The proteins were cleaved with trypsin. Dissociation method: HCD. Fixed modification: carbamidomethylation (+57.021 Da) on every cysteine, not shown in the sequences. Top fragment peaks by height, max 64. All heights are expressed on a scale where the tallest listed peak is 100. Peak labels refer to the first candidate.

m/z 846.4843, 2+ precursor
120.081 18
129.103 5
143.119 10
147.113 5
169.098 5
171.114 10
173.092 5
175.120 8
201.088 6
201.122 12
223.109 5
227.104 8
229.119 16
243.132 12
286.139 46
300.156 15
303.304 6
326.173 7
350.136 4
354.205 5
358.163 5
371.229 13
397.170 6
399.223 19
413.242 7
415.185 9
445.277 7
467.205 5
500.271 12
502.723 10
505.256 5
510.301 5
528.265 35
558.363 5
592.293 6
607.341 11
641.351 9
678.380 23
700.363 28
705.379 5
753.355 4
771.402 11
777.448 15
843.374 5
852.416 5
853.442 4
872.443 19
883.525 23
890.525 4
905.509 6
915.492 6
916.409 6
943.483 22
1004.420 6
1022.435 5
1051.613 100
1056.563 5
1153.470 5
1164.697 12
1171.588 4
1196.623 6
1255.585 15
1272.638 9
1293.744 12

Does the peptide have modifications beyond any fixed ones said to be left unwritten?
The answer is no.

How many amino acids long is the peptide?
16 residues in total.

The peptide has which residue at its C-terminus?
K, that is, lysine.

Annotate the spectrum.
[(147.113, "y1 +K"), (445.277, "y4 +AVQ"), (558.363, "y5 +L"), (883.525, "y8 +PEV"), (1051.613, "y10 +PA"), (1164.697, "y11 +I"), (1293.744, "y12 +E"), (229.119, "b2 +DL"), (286.139, "b3 +G"), (399.223, "b4 +I"), (528.265, "b5 +E"), (641.351, "b6 +I"), (129.103, "y1-H2O"), (201.122, "a2"), (371.229, "a4"), (500.271, "a5"), (143.119, "int LG-CO"), (169.098, "int PA"), (171.114, "int LG"), (227.104, "int PE"), (243.132, "int IE"), (300.156, "int GIE"), (326.173, "int PEV"), (413.242, "int LGIE"), (607.341, "int PAPEVL")]

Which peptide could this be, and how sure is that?
DLGIEIPAPEVLAVQK
Chance of being right: 0.99